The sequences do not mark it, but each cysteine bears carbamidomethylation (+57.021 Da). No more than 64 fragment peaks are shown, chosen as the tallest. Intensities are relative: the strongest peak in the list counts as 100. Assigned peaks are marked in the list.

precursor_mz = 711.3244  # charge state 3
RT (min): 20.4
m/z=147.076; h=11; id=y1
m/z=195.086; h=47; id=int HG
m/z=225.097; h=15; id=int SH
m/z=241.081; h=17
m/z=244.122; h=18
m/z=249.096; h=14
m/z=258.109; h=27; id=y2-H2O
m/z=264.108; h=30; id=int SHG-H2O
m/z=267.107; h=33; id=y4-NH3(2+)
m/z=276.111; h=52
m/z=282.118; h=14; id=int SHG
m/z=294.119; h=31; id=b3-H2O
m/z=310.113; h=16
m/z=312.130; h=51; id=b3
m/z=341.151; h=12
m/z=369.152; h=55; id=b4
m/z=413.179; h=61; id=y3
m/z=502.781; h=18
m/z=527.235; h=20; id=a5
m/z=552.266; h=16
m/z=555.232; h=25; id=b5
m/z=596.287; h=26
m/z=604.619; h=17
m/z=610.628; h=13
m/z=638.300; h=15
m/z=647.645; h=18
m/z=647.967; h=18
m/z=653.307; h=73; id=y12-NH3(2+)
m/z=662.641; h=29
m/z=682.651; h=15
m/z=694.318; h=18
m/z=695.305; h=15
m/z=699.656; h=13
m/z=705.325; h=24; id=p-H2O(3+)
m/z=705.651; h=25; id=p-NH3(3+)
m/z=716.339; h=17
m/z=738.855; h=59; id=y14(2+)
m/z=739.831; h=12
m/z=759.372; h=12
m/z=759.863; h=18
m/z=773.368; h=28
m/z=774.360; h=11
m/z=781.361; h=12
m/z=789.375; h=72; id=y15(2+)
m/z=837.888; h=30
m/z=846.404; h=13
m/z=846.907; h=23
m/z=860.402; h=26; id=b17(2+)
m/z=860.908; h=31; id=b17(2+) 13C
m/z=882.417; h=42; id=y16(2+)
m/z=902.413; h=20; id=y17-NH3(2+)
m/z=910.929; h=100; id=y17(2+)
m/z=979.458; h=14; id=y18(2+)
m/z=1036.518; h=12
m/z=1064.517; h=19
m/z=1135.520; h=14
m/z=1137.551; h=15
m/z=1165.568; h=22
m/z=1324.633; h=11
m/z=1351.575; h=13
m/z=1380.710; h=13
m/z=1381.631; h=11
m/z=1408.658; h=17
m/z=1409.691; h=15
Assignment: SSHGWTGPSTGVRQGSHHEQ
ID confidence: 90%
Modified residues: none
Elemental formula: C88H130N32O31
Error: -3.1 ppm
Explained intensity: 56%
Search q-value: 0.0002
Protein's organism: Homo sapiens
Precursor neutral mass: 2130.951 Da

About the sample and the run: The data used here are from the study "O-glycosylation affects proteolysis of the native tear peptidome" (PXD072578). The sample was taken from Homo sapiens. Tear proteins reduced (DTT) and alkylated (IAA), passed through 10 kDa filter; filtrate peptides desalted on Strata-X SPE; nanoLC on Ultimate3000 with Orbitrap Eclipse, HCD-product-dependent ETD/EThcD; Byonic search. Sample details: material: tear fluid; extract: endogenous peptides (10 kDa filtrate). Digestion protocol: none (no protease). MS/MS on Orbitrap Eclipse, fragmentation by HCD.